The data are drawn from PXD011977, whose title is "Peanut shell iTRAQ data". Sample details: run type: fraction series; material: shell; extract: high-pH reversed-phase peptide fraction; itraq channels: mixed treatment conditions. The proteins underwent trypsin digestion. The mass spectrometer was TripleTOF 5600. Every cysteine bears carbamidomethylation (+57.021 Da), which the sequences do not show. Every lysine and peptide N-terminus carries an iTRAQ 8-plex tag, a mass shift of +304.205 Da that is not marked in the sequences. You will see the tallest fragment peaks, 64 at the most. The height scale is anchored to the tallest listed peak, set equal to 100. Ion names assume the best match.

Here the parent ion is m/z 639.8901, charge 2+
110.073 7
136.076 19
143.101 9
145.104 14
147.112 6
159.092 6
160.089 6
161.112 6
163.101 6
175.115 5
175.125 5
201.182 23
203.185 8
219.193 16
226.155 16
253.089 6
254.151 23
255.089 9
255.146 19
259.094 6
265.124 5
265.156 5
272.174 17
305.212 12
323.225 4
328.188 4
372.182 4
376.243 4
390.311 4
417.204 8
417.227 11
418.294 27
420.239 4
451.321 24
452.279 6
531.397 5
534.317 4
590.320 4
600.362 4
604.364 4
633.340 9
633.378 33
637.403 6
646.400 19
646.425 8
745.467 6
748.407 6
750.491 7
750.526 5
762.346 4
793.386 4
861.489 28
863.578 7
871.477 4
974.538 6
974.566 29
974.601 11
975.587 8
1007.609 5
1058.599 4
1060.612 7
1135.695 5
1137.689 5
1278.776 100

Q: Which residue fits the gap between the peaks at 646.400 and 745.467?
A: Gap 99.067: valine (V), residue mass 99.068.

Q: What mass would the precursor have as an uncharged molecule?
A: Applying (m/z − 1.00728) × 2 yields 1277.766 Da.

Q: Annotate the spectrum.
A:
y2 +PR 272.174
y5 +VYV 633.378
y6 +D 748.407
y7 +L 861.489
b1 +I 418.294
b3 +LD 646.400
b4 +V 745.467
b6 +YV 1007.609
y2-NH3 255.146
parent 1278.776
internal-LDV 328.188
imm(Y) 136.076
intact tag 305.212

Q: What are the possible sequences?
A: ILDVYVPR, 99%

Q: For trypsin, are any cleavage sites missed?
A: It has none.